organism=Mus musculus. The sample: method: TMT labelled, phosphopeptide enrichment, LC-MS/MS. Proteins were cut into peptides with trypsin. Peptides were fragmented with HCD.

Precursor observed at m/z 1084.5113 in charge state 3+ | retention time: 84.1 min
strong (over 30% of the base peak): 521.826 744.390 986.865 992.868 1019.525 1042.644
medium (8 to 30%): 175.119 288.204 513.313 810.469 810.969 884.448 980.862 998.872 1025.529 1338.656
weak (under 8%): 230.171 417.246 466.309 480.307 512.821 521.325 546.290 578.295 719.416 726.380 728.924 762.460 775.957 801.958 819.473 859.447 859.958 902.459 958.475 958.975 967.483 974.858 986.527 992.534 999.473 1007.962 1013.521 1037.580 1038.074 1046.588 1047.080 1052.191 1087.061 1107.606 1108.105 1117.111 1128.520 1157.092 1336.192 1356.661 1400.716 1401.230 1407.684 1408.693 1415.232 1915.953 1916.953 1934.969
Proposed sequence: (tmt)-ERSK(tmt)T(ph)PPSNLS(ph)PIEDAS(ph)PTEELR 0.98
PTMs: a TMT 6/10/11-plex tag on the N-terminus, a TMT 6/10/11-plex tag on K4, phosphorylation on T5, phosphorylation on S11 and phosphorylation on S17 | Formula: C123[13C]8H220N33[15N]2O54P3 | Calculated mass: 3250.4967 Da | Mass error: +4.7 ppm | Cleavages seen: 7 of 22 | Protein match: Protein bassoon (Bsn, O88737) | Protein's organism: Mus musculus | Measured neutral mass: 3250.512 Da
Assigned peaks: y1 at 175.119, cleaved tag at 230.171, y2 at 288.204, y3 at 417.246, b4^2 at 480.307, b5-98^2 at 521.826, y4 at 546.290, b9-98^2 at 719.416, y6-18 at 726.380, y6 at 744.390, b10-98^2 at 775.957, y8-98 at 884.448, y9-98 at 999.473, b13^2 at 1013.521, b5-98 at 1042.644, y10-98 at 1128.520, y12-98 at 1338.656